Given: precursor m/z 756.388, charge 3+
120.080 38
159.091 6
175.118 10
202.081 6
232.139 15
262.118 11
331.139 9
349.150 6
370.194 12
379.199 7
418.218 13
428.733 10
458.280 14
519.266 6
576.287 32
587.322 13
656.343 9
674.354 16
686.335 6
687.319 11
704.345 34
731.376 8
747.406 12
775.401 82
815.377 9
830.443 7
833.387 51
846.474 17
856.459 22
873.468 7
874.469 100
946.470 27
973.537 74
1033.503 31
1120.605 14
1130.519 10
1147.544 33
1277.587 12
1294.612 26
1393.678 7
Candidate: [+229.1629]-LDESTVVFNSLEQGTWGR
Est. probability: 0.99
Calculated monoisotopic mass: 2266.1433 Da
Explained intensity: 94%
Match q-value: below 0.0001
Protein: Galectin (A0ABI8AAP9)
Location: 58-75
Taxon: Felis catus
Neutral mass: 2266.142 Da
Order taken from the database: L1-D2
Peaks accounted for:
- 175.118: y1
- 232.139: y2
- 418.218: y3
- 519.266: y4
- 576.287: y5
- 704.345: y6
- 833.387: y7
- 946.470: y8
- 1033.503: y9
- 1147.544: y10
- 1294.612: y11
- 1393.678: y12
- 458.280: b2
- 587.322: b3
- 674.354: b4
- 775.401: b5
- 874.469: b6
- 973.537: b7
- 1120.605: b8
- 686.335: y6-H2O
- 687.319: y6-NH3
- 815.377: y7-H2O
- 1130.519: y10-NH3
- 1277.587: y11-NH3
- 656.343: b4-H2O
- 856.459: b6-H2O
- 747.406: a5
- 846.474: a6
- 202.081: NS internal
- 262.118: FN internal
- 331.139: FNS-H2O internal
- 349.150: FNS internal
- 120.080: imm F
- 159.091: imm W

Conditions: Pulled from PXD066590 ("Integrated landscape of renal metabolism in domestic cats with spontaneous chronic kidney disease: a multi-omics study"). Sample source (organism): Felis catus. Conditions of this sample: material: kidney cortex. The proteins underwent trypsin digestion. Measurements were performed with Orbitrap Fusion Lumos as the instrument.